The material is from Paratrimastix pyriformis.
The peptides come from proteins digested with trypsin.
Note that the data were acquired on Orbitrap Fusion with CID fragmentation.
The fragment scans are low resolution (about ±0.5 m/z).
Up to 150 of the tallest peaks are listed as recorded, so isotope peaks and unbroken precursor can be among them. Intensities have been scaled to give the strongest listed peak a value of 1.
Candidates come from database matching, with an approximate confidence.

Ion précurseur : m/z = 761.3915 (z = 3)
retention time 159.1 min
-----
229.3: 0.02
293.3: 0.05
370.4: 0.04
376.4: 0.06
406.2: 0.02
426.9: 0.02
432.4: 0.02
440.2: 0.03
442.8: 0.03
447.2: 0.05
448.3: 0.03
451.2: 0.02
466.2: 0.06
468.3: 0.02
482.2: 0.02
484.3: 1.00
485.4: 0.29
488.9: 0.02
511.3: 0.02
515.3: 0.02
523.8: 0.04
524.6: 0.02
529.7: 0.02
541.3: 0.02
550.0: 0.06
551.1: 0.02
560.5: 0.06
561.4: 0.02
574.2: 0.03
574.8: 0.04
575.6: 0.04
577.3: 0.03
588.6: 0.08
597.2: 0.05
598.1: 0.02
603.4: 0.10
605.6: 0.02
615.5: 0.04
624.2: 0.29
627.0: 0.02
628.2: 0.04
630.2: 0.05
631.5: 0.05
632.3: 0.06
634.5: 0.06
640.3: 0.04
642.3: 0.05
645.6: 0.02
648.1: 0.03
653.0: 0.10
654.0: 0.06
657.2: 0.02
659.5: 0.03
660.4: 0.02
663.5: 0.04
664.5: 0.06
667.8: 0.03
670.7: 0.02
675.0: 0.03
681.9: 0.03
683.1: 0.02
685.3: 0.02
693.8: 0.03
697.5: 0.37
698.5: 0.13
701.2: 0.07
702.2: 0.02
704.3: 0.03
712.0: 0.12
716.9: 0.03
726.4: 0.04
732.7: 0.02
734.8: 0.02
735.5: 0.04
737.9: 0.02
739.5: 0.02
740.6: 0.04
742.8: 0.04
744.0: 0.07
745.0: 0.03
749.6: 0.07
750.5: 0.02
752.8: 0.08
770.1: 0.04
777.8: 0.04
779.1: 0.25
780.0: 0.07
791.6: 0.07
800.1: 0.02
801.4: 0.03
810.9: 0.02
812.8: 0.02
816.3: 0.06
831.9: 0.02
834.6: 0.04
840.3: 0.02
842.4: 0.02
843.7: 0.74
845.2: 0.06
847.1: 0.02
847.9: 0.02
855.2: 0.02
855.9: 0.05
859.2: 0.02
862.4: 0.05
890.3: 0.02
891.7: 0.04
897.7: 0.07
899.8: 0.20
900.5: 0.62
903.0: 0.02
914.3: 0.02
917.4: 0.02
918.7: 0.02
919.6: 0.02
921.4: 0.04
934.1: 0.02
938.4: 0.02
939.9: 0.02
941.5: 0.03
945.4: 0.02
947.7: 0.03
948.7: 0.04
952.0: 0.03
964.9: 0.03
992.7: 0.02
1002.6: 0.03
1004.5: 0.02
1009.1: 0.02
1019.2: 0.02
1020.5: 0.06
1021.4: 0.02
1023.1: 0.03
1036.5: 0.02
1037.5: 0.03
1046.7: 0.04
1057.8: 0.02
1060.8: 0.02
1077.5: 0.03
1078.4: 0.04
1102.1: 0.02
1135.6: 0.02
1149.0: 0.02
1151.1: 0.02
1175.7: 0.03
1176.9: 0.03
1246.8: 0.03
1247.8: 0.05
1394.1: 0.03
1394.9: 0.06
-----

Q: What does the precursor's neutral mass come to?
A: It comes to 2281.153 Da, via (m/z − 1.00728) × 3.

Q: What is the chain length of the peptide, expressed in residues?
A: A total of 18 residues.

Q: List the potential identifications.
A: [TMT6plex]-AFVDGDIVEAFYELPPDR
Chance of being right: 99%
Runners-up: none found

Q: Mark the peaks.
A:
484.3 → y4+
485.4 → y4+ M+1
624.2 → b10++
697.5 → b11++
726.4 → y6+
779.1 → b12++
843.7 → b13++
899.8 → b14++
1036.5 → y8+
1046.7 → b8+
1175.7 → b9+
1246.8 → b10+

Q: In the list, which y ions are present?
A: y4, y6 and y8.